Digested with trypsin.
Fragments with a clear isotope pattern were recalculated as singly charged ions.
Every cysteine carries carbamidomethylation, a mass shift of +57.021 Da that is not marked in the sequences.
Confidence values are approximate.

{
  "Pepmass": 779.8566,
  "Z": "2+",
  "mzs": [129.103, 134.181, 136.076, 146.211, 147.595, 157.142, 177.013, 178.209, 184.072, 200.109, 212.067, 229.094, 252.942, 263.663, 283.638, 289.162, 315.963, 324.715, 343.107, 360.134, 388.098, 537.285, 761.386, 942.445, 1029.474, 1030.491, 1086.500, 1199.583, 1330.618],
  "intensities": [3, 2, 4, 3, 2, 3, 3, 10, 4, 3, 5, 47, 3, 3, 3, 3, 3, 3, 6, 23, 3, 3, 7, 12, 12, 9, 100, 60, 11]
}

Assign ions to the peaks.
y2 +NR (289.162); y4 +TF (537.285); y7 +YQN (942.445); y8 +S (1029.474); y9 +G (1086.500); y10 +L (1199.583); y11 +M (1330.618); b2 +NN (229.094); b3 +M (360.134); b2-17 (212.067); b3-17 (343.107); immonium Y (136.076)

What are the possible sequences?
NNMLGSYQNTFNR
Match confidence: high
Other contenders: nothing close

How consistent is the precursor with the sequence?
Compared with the calculated m/z (779.8570), the error amounts to -0.5 ppm.

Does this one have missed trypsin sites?
No missed sites.

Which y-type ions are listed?
y2, y4, y7, y8, y9, y10 and y11.